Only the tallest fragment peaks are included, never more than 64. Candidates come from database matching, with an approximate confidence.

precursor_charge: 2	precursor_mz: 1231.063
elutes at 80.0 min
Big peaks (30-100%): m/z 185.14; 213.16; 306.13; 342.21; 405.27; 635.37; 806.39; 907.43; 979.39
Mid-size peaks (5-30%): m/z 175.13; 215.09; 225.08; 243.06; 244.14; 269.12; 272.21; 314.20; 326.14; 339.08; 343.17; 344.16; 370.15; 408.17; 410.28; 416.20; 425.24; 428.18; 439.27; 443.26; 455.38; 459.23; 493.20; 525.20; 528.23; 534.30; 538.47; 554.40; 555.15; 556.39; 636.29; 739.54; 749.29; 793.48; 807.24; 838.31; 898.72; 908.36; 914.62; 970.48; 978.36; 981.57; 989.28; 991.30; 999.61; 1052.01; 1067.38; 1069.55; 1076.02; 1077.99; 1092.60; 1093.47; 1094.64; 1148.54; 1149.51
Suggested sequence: VLELTDGGADYSFDATGNTEVMR
Confidence: 99%
Competing matches: -
Modified residues: none; Chemical formula: C104H161N27O40S; Calculated mass: 2460.1115 Da; Explained intensity: 48%; Bond coverage: 14 of 22; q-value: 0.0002
Peak assignments: 175.13 -> y1; 185.14 -> a2; 213.16 -> b2; 306.13 -> y2; 314.20 -> a3; 342.21 -> b3; 405.27 -> y3; 455.38 -> b4; 534.30 -> y4; 556.39 -> b5; 635.37 -> y5; 636.29 -> y5 iso1; 749.29 -> y6; 806.39 -> y7; 807.24 -> y7 iso1; 907.43 -> y8; 908.36 -> y8 iso1; 978.36 -> y9; 1093.47 -> y10

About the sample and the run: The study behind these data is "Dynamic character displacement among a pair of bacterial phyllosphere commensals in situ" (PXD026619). Species listed for the study: Rhizobium sp. Leaf68 and Sphingomonas sp. Leaf257. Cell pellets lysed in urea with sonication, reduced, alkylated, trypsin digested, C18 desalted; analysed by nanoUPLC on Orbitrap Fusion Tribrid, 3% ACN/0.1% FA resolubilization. Cleaved with trypsin. Instrument used: Orbitrap Fusion. Fragmentation used: HCD. Fragment m/z values are accurate only to about 0.5.